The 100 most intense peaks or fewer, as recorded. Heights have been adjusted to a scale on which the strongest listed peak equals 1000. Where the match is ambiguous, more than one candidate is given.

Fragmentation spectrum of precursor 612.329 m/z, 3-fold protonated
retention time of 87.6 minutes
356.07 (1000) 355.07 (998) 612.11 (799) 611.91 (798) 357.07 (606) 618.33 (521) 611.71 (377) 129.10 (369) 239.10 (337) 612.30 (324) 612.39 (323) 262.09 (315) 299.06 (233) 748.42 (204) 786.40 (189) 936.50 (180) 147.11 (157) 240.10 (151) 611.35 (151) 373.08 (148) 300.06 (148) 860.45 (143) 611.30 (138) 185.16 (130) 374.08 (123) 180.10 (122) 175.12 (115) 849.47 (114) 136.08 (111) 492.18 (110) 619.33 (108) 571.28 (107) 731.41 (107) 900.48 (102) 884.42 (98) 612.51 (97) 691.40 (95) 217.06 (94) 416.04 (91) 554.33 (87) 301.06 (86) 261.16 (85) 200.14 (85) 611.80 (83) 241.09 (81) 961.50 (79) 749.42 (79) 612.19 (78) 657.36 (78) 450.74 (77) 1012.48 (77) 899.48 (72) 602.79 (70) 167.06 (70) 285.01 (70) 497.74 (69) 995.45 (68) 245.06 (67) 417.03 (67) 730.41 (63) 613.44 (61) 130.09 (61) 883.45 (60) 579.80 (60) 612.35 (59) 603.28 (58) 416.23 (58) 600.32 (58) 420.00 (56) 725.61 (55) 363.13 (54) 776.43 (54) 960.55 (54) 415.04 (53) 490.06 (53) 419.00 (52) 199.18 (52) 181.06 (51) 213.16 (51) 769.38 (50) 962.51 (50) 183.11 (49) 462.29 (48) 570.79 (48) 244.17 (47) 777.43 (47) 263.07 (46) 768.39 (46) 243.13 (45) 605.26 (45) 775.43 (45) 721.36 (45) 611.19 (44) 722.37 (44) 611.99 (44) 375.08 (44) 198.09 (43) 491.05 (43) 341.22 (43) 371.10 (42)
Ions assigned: 147.11 (y1); 462.29 (y4); 691.40 (y6); 748.42 (y7); 849.47 (y8); 936.50 (y9); 200.14 (b2); 657.36 (b6); 786.40 (b7); 899.48 (b8); 129.10 (y1-H2O); 130.09 (y1-NH3); 730.41 (y7-H2O); 416.23 (y8-H2O^2); 183.11 (b2-NH3); 768.39 (b7-H2O); 769.38 (b7-NH3); 749.42 (y7 isotope)
Best candidate: AKTENLELSTGTQTTIK (prob. 99%)
PTMs: none
Monoisotopic mass: 1833.9684 Da
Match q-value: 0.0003
Species: Drosophila melanogaster
Stretches of unproven order: A1-K2, T3-L6, T12-Q13, T14-I16
Likely interfering peptide: M[Oxidation]NTEIPM[Oxidation]LNK [z=2] - 261.16 (y2); 262.09 (b2); 363.13 (b3); 492.18 (b4); 618.33 (y5); 731.41 (y6); 860.45 (y7); 961.50 (y8)

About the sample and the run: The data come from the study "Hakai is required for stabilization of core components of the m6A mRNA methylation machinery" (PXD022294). The origin of the sample is Drosophila melanogaster. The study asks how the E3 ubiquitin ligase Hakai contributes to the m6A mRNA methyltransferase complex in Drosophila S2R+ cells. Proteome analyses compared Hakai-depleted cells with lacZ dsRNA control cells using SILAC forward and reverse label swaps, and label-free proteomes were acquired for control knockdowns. Sample conditions: strain: S2R+; material: cells; genotype: control knockdown (lacZ dsRNA). The protease used was trypsin. Instrument = Q Exactive Plus; fragmentation = HCD.